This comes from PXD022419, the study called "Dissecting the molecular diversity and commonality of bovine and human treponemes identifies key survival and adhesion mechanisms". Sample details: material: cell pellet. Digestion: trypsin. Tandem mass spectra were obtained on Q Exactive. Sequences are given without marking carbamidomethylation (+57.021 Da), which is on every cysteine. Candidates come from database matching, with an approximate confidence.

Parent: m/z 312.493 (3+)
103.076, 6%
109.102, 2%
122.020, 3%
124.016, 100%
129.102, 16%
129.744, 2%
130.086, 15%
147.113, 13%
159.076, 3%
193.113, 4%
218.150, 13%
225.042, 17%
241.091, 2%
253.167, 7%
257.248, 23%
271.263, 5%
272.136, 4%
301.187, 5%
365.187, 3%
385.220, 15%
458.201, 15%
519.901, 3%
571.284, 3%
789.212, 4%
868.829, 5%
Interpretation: IRDADM(ox)AK
Reliability: confident
Alternative assignments: none
Mods: oxidation on M6 | Elemental formula: C37H66N12O14S | Calculated monoisotopic mass: 934.4542 Da | Bond coverage: 4 of 7 | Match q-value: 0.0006 | Measured neutral mass: 934.457 Da
Marked peaks:
103.076, 6% [?]
109.102, 2% [?]
122.020, 3% [?]
124.016, 100% [?]
129.102, 16% [y1-18]
129.744, 2% [?]
130.086, 15% [y1-17]
147.113, 13% [y1]
159.076, 3% [?]
193.113, 4% [b3(2+)]
218.150, 13% [y2]
225.042, 17% [?]
241.091, 2% [?]
253.167, 7% [b2-17]
257.248, 23% [?]
271.263, 5% [?]
272.136, 4% [?]
301.187, 5% [y3-64]
365.187, 3% [y3]
385.220, 15% [b3]
458.201, 15% [int. RDAD]
519.901, 3% [?]
571.284, 3% [b5]
789.212, 4% [?]
868.829, 5% [?]